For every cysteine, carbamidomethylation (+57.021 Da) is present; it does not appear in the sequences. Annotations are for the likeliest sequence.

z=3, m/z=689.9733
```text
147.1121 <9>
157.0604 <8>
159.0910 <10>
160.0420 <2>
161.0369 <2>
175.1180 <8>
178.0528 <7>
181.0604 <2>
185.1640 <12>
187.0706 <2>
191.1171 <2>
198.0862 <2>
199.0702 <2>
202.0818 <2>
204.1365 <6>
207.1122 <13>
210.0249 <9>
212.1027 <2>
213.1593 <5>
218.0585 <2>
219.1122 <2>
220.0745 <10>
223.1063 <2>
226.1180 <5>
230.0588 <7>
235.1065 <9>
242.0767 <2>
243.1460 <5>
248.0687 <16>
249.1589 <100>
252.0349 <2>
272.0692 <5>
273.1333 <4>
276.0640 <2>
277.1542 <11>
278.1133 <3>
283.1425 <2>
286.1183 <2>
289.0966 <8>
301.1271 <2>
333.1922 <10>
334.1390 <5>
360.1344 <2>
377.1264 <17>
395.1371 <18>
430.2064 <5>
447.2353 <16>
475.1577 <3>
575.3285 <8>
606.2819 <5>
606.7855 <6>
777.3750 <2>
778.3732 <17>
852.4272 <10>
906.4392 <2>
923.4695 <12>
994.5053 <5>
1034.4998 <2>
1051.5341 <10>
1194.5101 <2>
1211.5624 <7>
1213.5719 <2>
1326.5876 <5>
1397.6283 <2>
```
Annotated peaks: y1 +K at 147.1121 | y2 +W at 333.1922 | y3 +N at 447.2353 | y4 +K at 575.3285 | y6 +YN at 852.4272 | y7 +A at 923.4695 | y8 +A at 994.5053 | y9 +G at 1051.5341 | y10 +C at 1211.5624 | y10^2+ at 606.2819 | y11 +D at 1326.5876 | y12 +A at 1397.6283 | b2 +YI at 277.1542 | y3-NH3 at 430.2064 | y7-NH3 at 906.4392 | y9-NH3 at 1034.4998 | a2 at 249.1589 | int(AD) at 187.0706 | int(FA-CO) at 191.1171 | int(SF-CO) at 207.1122 | int(CG) at 218.0585 | int(FA) at 219.1122 | int(CS-CO) at 220.0745 | int(CS-H2O) at 230.0588 | int(SF) at 235.1065 | int(NK) at 243.1460 | int(CS) at 248.0687 | int(NW-CO) at 273.1333 | int(DC) at 276.0640 | int(YN) at 278.1133 | int(CGA) at 289.0966 | int(NW) at 301.1271 | int(FAD) at 334.1390 | int(CGAA) at 360.1344 | int(CSF-H2O) at 377.1264 | int(CSF) at 395.1371 | imm. W at 159.0910 | y10^2+ iso1 at 606.7855
Putative IDs: {"YICSFADCGAAYNKNWK": 0.99}
Mods: only the fixed ones
Chemical formula: C92H130N24O27S2
Precursor mass error: +0.1 ppm
Bonds covered: 12 of 16
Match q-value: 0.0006
Neutral mass: 2066.898 Da

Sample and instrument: Organism(s): Xenopus laevis. The study isolates L-bodies, RNA-protein condensates involved in RNA localization in Xenopus oocytes, and characterizes their proteome. Cross-linked stage II oocyte lysate was separated by size-exclusion chromatography, and void-volume fraction pools were immunoprecipitated with antibodies against an hnRNP protein or Staufen, or with control IgG, for LC-MS/MS. Conditions of this sample: material: oocyte lysate, cross-linked, size-exclusion void-volume fractions; time: stage II oocyte. Digestion enzyme: trypsin. Acquisition instrument: Q Exactive.